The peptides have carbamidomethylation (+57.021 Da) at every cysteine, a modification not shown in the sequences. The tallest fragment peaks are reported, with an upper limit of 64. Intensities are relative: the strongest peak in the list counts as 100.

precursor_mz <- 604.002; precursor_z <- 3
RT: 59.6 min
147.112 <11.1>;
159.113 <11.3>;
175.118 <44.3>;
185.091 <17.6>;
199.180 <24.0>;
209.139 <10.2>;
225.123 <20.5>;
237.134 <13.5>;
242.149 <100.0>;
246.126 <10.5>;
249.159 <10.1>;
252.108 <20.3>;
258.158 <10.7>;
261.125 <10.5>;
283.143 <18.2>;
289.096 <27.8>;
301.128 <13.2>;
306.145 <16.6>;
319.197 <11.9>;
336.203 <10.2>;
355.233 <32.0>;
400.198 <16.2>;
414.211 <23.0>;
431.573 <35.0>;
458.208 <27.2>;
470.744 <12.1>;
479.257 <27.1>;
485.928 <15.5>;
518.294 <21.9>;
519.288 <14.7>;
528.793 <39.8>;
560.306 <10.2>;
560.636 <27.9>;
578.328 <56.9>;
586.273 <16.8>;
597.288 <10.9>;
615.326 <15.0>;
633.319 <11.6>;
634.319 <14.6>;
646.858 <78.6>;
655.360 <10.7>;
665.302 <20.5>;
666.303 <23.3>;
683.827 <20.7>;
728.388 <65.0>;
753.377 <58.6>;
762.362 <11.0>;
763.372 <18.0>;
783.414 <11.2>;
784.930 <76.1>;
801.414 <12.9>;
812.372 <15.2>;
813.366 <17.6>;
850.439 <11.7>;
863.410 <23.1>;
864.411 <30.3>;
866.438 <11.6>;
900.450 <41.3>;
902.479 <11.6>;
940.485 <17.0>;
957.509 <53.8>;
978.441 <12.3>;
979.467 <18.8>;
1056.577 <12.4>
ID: LQLYHVVPSAEELRR
Conf.: firm, 99%
Formula: C81H132N24O23
Cleavages seen: 8 of 14
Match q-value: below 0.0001
Source protein: Rho guanine nucleotide exchange factor 37 (ARHGEF37, A1IGU5)
Order not shown by the fragments: L1-Q2, P8-S9, A10-R14
Peak labels: {"y1": 175.118, "int(PS)": 185.091, "int(HV-CO)": 209.139, "b2-NH3": 225.123, "int(HV)": 237.134, "b2": 242.149, "int(YH)": 301.128, "int(HVV)": 336.203, "b3": 355.233, "int(YHV)": 400.198, "int(LYH)": 414.211, "y8-NH3 2+": 470.744, "y8 2+": 479.257, "y12 3+": 485.928, "b4": 518.294, "b9 2+": 519.288, "y9 2+": 528.793, "y10 2+": 578.328, "y11 2+": 646.858, "b5": 655.360, "y12 2+": 728.388, "y13 2+": 784.930, "y8-NH3": 940.485, "y8": 957.509, "y9": 1056.577}

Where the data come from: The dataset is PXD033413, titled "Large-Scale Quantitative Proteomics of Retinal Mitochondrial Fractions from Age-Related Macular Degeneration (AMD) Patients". Source organism: Homo sapiens. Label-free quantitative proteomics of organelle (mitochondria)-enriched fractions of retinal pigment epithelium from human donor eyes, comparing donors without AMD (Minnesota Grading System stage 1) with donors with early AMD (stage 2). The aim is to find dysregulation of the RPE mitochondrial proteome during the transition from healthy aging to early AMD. The digest was prepared with trypsin. The mass spectrometer was Orbitrap Fusion Lumos.